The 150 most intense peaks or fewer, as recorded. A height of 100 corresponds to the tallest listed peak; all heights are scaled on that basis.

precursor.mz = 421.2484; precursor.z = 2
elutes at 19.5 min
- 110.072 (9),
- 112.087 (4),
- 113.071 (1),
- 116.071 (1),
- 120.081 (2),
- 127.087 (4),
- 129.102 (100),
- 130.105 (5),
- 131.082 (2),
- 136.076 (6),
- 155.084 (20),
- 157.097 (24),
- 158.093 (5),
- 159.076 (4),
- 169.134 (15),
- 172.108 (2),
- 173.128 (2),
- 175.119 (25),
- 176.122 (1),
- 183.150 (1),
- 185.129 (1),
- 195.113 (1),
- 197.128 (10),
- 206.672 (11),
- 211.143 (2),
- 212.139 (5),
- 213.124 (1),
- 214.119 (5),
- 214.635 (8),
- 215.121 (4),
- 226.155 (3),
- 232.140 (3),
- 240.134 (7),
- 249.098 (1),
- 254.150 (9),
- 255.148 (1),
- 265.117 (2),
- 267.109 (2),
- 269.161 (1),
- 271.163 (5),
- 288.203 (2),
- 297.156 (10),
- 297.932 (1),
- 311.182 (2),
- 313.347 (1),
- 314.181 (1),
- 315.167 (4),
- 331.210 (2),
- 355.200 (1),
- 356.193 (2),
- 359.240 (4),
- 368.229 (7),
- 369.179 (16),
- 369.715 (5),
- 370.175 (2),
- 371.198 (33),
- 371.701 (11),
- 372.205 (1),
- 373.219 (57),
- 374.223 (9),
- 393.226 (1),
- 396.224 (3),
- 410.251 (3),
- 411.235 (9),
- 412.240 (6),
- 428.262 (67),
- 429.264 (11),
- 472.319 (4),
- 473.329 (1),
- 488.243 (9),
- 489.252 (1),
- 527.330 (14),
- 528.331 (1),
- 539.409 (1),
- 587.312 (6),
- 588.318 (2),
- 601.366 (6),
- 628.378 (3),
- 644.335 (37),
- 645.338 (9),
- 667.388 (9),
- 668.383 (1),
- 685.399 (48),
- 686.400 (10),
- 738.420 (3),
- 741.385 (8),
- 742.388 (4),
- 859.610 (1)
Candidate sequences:
#1 GVGTVPVGR (99%)
Elemental formula: C36H64N12O11 | Theoretical neutral mass: 840.4818 Da | Error: +0.6 ppm | Share of listed intensity explained: 53% | Bonds covered: 7 of 8 | Order not fixed by the main ion series: G1-V2
Labelled peaks: 112.09 [imm. R-NH3], 129.10 [a_2], 130.11 [a_2 13C], 131.08 [internal-GT-CO], 157.10 [b_2], 158.09 [y_1-NH3], 159.08 [internal-GT], 169.13 [internal-VP-CO], 175.12 [y_1], 176.12 [y_1 13C], 197.13 [internal-VP], 214.12 [b_3], 214.64 [y_4²⁺], 232.14 [y_2], 254.15 [internal-PVG], 297.16 [b_4-H2O], 314.18 [y_3-NH3], 315.17 [b_4], 331.21 [y_3], 355.20 [internal-GTVP], 396.22 [b_5-H2O], 410.25 [y_4-H2O], 411.24 [y_4-NH3], 428.26 [y_4], 429.26 [y_4 13C], 527.33 [y_5], 528.33 [y_5 13C], 628.38 [y_6], 685.40 [y_7], 686.40 [y_7 13C]

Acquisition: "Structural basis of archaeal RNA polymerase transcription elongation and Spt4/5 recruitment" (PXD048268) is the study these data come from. The analysed material came from Pyrococcus furiosus. Experimental condition: material: His-tag affinity eluate from cell lysate; genotype: His-tagged rpoD (RNA polymerase subunit D); treatment: pulldown bait: His-tagged RNA polymerase; time: 12 hours growth; medium: half-strength SME with yeast extract, peptone, pyruvate; setting: 95 °C, anaerobic. Cleaved with trypsin. The instrument was Q Exactive HF.